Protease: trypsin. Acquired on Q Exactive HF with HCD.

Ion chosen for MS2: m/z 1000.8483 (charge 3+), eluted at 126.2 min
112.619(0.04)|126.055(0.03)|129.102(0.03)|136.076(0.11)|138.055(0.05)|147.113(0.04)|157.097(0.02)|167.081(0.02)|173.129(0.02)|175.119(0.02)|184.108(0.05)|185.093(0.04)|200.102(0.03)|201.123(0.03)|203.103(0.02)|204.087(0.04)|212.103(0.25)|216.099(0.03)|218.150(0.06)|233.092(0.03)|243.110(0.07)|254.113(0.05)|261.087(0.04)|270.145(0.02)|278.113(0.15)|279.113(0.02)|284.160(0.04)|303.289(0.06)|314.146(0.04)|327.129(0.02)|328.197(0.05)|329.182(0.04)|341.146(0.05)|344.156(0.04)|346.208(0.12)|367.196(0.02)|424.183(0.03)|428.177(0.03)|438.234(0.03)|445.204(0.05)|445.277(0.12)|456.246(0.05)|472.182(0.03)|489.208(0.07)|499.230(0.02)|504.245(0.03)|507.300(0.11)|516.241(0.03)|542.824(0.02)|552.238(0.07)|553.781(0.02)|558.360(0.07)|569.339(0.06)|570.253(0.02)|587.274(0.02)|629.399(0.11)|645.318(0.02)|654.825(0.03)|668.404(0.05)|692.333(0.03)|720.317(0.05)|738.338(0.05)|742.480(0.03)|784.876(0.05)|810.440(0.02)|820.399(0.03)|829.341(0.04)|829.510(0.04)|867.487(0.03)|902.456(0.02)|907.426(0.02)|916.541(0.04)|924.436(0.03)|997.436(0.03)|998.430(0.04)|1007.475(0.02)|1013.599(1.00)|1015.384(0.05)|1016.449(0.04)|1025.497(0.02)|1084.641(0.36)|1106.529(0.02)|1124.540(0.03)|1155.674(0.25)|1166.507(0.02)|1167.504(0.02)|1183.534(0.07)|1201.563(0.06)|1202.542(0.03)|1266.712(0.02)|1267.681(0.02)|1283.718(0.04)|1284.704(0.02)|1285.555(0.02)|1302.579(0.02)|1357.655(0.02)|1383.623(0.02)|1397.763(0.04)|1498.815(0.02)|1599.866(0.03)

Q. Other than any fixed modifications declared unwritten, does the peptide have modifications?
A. No modifications to list.

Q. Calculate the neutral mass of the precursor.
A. 2999.523 Da, calculated as (m/z − 1.00728) × 3.

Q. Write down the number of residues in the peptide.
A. Residue count: 29.

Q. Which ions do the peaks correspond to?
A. y1 +K 147.113, y2 +A 218.150, y3 +Q 346.208, y4 +V 445.277, y5 +L 558.360, y6 +A 629.399, y7 +I 742.480, y8 +S 829.510, y9 +S 916.541, y10 +P 1013.599, y10(2+) 507.300, y11 +A 1084.641, y11(2+) 542.824, y12 +A 1155.674, y13 +Q 1283.718, y14 +N 1397.763, y15 +T 1498.815, y16 +T 1599.866, b2 +YN 278.113, b4 +PN 489.208, b7 +PDQ 829.341, b11 1201.563, b12 +T 1302.579, y1-H2O 129.102, y2-NH3 201.123, y3-H2O 328.197, y3-NH3 329.182, y12-H2O(2+) 569.339, y13-NH3 1266.712, b2-NH3 261.087, b4-NH3 472.182, b9-H2O 997.436, b9-NH3 998.430, b11-H2O 1183.534, b12-NH3 1285.555, internal PS-CO 157.097, internal PS-H2O 167.081, internal NP-CO 184.108, internal PS 185.093, internal QA 200.102, internal TT 203.103, internal NP 212.103, internal QS 216.099, internal NQ 243.110, internal NQA 314.146, internal NPD 327.129, internal PDQ 341.146, internal TNQ 344.156, internal PNPD 424.183, internal PDQS 428.177, internal TTNQ 445.204, internal PSSIA 456.246, internal PNPDQ 552.238, imm(Y) 136.076

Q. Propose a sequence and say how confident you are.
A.
#1 YNPNPDQSVSVTVTTNQAAPSSIALVQAK | confident

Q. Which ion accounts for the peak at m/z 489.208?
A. The annotation at m/z 489.208 is b4, which stands for the first 4 residues (YNPN), charge 1+.